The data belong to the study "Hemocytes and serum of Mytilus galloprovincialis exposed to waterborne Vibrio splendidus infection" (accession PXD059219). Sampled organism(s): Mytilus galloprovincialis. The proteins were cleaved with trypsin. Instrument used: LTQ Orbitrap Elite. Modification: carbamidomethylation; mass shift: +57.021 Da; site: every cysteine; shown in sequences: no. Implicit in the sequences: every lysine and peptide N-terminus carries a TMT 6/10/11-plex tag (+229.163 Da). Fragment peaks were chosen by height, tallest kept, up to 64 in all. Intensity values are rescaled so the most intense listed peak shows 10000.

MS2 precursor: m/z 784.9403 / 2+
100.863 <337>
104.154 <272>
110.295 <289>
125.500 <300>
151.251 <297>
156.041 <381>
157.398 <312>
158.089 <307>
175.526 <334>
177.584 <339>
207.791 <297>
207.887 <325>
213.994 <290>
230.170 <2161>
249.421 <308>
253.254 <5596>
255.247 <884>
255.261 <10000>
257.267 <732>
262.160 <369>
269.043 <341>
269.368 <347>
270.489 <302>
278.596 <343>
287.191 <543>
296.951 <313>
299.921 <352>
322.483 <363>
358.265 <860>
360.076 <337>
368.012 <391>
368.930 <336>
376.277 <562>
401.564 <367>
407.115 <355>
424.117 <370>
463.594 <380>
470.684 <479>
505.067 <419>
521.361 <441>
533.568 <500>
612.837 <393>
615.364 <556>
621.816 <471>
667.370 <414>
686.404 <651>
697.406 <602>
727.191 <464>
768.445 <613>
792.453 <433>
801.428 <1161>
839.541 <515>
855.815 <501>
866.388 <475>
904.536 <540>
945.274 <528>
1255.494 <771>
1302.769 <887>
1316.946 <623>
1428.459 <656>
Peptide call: GVTQADAGTYK
Confidence in the match: likely
Measured neutral mass: 1567.866 Da
Annotated peaks: 230.17: cleaved tag, 287.19: b1, 358.27: a2, 376.28: y1, 615.36: b4, 686.40: b5, 697.41: y4, 768.45: y5, 801.43: b6